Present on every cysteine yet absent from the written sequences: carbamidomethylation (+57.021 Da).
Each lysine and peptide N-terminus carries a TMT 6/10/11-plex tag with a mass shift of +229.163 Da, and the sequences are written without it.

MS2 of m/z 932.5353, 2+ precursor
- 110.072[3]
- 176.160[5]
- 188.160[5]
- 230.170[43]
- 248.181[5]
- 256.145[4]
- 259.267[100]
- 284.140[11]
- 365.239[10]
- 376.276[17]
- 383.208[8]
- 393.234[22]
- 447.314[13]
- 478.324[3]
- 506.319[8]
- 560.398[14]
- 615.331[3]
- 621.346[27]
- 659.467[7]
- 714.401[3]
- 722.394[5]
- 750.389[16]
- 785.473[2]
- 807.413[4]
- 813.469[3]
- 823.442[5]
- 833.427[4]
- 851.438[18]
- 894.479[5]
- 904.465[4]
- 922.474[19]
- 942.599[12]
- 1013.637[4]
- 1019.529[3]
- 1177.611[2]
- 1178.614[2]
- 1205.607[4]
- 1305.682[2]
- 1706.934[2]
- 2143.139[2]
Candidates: {"YIDETAPWVLAK": "very high"}
Mods: only the fixed ones
Molecular formula: C83[13C]8H140N16[15N]2O23
Calculated monoisotopic mass: 1863.0548 Da
Explained intensity: 68%
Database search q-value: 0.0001
Observed mass: 1863.056 Da
Interpreted peaks:
376.28 → y1+
447.31 → y2+
560.40 → y3+
659.47 → y4+
942.60 → y6+
1013.64 → y7+
393.23 → b1+
506.32 → b2+
621.35 → b3+
750.39 → b4+
851.44 → b5+
922.47 → b6+
1019.53 → b7+
1205.61 → b8+
833.43 → b5-H2O+
904.47 → b6-H2O+
365.24 → a1+
478.32 → a2+
722.39 → a4+
823.44 → a5+
894.48 → a6+
1177.61 → a8+
256.15 → internal-PW-CO
284.14 → internal-PW
383.21 → internal-PWV
230.17 → intact tag
1178.61 → a8+ isotope

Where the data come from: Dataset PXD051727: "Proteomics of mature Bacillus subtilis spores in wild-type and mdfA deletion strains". Taxon: Bacillus subtilis PY79. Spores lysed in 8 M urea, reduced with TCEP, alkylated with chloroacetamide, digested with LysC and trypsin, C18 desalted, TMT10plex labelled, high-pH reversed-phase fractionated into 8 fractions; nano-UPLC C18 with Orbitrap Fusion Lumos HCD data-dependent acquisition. Sample conditions: strain: PY79; material: mature spores; extract: high pH reversed-phase peptide fraction; fraction: 5. Proteins were cut into peptides with trypsin.